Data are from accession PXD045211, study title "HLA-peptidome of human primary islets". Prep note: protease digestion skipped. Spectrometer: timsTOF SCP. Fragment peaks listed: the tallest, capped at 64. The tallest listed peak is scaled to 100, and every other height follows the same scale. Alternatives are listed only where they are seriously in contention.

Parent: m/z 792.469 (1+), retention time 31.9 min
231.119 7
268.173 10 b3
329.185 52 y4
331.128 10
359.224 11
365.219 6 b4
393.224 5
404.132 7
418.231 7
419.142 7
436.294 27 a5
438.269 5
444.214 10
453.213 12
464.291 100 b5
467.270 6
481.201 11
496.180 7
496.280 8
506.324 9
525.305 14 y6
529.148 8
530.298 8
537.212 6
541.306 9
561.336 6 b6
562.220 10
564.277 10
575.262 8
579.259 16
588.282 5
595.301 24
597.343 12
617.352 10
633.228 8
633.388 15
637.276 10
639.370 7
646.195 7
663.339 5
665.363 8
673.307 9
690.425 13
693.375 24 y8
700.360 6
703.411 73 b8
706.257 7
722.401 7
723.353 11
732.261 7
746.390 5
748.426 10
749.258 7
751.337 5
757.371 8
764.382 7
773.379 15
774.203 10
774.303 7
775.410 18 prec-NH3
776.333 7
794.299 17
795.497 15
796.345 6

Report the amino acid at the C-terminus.
That is alanine (A).

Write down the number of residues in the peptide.
The peptide is 9 residues long.

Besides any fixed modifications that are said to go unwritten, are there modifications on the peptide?
None.

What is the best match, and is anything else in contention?
VPAPVPAAA (near certain, 99%)

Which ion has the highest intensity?
The ion b5 accounts for m/z 464.291: the first 5 residues (VPAPV), charge 1+.

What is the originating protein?
ProSAAS (PCSK1N, Q9UHG2), residues 155 to 163.

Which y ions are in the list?
y4, y6 and y8.